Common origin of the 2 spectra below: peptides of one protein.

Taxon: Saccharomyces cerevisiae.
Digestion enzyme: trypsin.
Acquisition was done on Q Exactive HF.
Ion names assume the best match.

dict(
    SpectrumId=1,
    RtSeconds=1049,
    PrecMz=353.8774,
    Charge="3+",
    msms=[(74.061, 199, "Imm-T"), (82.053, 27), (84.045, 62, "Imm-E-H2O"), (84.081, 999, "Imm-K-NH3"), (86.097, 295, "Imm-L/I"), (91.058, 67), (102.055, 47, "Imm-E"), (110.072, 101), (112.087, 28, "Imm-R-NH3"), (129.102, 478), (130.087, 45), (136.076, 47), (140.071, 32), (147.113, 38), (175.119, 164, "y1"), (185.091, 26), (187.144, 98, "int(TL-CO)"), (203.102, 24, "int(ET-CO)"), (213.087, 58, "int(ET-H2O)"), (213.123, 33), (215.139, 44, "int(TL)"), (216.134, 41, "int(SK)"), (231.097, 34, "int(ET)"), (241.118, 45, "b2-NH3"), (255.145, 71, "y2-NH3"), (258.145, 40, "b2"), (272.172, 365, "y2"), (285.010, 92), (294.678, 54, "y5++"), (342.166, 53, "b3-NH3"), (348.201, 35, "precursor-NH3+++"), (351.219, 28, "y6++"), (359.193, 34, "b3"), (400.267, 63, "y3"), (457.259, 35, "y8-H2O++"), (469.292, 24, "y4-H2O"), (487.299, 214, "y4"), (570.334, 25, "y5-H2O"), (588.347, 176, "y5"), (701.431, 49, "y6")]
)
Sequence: KETLTSKPR
How sure: 99%

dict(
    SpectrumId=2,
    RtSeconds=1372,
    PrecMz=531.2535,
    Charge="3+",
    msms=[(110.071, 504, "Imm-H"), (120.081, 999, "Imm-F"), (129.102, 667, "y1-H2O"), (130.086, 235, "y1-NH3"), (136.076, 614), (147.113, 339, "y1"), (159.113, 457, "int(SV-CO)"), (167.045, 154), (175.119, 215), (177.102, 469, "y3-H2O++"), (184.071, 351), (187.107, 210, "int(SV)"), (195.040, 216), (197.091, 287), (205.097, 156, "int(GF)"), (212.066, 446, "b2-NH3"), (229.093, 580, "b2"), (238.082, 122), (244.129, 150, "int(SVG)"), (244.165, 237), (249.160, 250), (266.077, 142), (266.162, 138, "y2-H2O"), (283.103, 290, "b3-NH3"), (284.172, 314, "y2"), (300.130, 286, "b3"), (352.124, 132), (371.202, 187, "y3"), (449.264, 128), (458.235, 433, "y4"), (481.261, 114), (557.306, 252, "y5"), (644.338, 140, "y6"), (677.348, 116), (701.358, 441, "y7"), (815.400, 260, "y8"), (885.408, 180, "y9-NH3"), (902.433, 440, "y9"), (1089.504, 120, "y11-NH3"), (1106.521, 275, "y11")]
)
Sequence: NNASVGFSNGSVSSHK
How sure: 99%

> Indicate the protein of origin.
Serine/threonine-protein kinase PTK2/STK2 (PTK2, P47116).

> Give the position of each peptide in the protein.
NNASVGFSNGSVSSHK (88-103), KETLTSKPR (614-622).

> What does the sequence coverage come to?
3% coverage, from 25 of 818 residues.